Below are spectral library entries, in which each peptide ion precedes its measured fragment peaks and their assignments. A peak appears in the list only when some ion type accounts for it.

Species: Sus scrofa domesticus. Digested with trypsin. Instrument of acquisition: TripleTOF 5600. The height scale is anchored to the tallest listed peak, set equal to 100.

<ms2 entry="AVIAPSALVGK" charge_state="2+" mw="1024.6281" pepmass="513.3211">
<x>129.104 143.116 171.112 185.128 204.135 213.159 284.194 303.203 327.239 336.208 355.234 369.213 371.725 416.292 428.272 468.283 487.327 511.322 539.322 574.366 654.379 671.408 724.436 742.448 855.531</x>
<RelativeIntensity>2 10 15 4 2 3 27 5 2 15 13 10 2 2 9 7 4 2 4 5 2 100 2 74 74</RelativeIntensity>
<ion>"y1-H2O+" "a2+" "b2+" "internal IA" "y2+" "internal VI" "b3+" "y3+" "a4+" "y7++" "b4+" "internal IAPS" "y8++" "y4+" "y9++" "internal PSALV" "y5+" "a6+" "b6+" "y6+" "y7-NH3+" "y7+" "y8-H2O+" "y8+" "y9+"</ion>
</ms2>
Assignment confidence: 0.99

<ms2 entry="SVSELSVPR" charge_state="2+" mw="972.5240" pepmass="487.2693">
<x>159.111 175.120 187.109 256.131 272.171 274.136 385.172 394.219 458.271 478.270 571.360 585.290 700.410 787.431</x>
<RelativeIntensity>17 2 9 3 8 3 4 5 23 6 24 5 12 100</RelativeIntensity>
<ion>"a2+" "y1+" "b2+" "b3-H2O+" "y2+" "b3+" "b4-H2O+" "y7++" "y4+" "parent-H2O++" "y5+" "b6-H2O+" "y6+" "y7+"</ion>
</ms2>
Assignment confidence: 0.99